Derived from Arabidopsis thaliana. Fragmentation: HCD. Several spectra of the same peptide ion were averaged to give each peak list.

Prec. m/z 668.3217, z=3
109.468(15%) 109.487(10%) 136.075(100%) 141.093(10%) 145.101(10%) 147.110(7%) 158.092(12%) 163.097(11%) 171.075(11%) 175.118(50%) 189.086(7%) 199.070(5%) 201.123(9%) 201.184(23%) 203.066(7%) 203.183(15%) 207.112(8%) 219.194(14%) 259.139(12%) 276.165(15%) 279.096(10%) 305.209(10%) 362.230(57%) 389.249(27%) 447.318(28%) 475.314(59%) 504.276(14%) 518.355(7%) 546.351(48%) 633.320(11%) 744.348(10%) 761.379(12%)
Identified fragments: 175.118 [y1 +R] | 276.165 [y2 +T] | 389.249 [y3 +I] | 504.276 [y4 +D] | 633.320 [y5 +Q(deam)] | 761.379 [y6 +Q] | 362.230 [b1 +(itraq8)-G] | 475.314 [b2 +L] | 546.351 [b3 +A] | 158.092 [y1-NH3] | 259.139 [y2-NH3] | 744.348 [y6-NH3] | 447.318 [a2] | 518.355 [a3] | 171.075 [internal-TS-H2O] | 189.086 [internal-TS] | 203.066 [internal-SD] | 279.096 [internal-YD] | 136.075 [imm Y] | 305.209 [intact tag]
Likeliest peptide: (itraq8)-GLAYDTSDDQQ(deam)DITR (95%)
Formula: C76[13C]7H131N22[15N]O34; Calculated mass: 2001.9434 Da; Backbone bonds with an ion: 9 of 14; Source protein: Ribulose bisphosphate carboxylase/oxygenase activase, chloroplastic (RCA, P10896); Position in protein: 73-87; Organism: Arabidopsis thaliana; Order taken from the database: Y4-D9